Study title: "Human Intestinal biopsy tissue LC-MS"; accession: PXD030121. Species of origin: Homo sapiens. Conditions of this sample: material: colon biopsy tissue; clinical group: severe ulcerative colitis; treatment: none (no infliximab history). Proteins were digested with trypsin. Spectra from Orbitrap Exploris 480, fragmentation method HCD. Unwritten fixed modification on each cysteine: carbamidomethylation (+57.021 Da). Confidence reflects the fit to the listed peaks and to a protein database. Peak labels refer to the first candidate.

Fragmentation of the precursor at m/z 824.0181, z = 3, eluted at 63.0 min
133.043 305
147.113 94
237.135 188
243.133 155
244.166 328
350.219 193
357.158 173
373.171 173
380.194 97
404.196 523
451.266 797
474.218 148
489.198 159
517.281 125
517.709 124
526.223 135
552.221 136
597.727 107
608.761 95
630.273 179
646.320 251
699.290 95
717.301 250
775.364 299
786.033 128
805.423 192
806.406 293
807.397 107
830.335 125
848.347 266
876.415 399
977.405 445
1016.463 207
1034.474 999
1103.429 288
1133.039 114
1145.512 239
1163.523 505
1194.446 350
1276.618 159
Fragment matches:
mz,ion
147.113,y1 +K
244.166,y2 +P
404.196,y3 +C
517.281,y4 +I
646.320,y5 +E
775.364,y6 +E
876.415,y7 +T
1034.474,y9 +GT
1163.523,y10 +E
1276.618,y11 +L
357.158,b3 +CPV
630.273,b5 +CL
717.301,b6 +S
848.347,b7 +M
1194.446,b10 +EGC
1016.463,y9-H2O
1145.512,y10-H2O
699.290,b6-H2O
830.335,b7-H2O
133.043,a1
243.133,int. LE
Shortlist:
  CPVCLSMEGCLEGTTEEICPK (0.95)
Monoisotopic mass: 2469.0354 Da
Bond coverage: 14 of 20
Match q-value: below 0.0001
From protein: CD177 antigen (CD177, Q8N6Q3)
Residues whose order the peaks leave open: C1-V3, C4-L5, E8-C10, G13-T14